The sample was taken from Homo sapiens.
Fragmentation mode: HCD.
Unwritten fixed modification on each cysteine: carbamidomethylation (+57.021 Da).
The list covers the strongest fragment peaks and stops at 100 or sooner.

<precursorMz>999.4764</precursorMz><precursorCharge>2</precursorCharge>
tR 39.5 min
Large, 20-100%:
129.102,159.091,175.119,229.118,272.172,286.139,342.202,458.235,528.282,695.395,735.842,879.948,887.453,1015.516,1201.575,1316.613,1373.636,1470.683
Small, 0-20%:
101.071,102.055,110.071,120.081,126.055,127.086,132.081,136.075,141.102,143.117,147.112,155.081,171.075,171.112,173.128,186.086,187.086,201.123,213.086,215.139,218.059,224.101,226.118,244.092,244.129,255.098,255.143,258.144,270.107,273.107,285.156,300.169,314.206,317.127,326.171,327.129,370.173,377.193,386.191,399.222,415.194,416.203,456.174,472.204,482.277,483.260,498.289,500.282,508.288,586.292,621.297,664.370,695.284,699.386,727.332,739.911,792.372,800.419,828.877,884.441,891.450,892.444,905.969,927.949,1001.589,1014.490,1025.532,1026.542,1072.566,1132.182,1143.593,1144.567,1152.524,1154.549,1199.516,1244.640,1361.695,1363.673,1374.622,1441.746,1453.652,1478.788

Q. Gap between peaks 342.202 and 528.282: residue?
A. Subtraction gives 186.080, which matches the residue mass of tryptophan (W) (186.079).

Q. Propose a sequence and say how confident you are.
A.
* IDLWPGN[Deamidated]GEGASTLQGEPR | almost certain

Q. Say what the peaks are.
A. 175.119 -> y1, 272.172 -> y2, 458.235 -> y4, 586.292 -> y5, 699.386 -> y6, 800.419 -> y7, 887.453 -> y8, 1015.516 -> y10, 1144.567 -> y11, 1201.575 -> y12, 1316.613 -> y13, 1373.636 -> y14, 1470.683 -> y15, 735.842 -> y15^2, 828.877 -> y16^2, 229.118 -> b2, 342.202 -> b3, 528.282 -> b4, 255.143 -> y2-17, 1453.652 -> y15-17, 727.332 -> y15-17^2, 201.123 -> a2, 314.206 -> a3, 127.086 -> int(PG-28), 155.081 -> int(PG), 186.086 -> int(QG), 215.139 -> int(TL), 244.092 -> int(GEG), 270.107 -> int(PGN[Deamidated]), 300.169 -> int(LW), 327.129 -> int(PGN[Deamidated]G), 415.194 -> int(DLW), 456.174 -> int(PGN[Deamidated]GE), 101.071 -> imm Q, 102.055 -> imm E, 159.091 -> imm W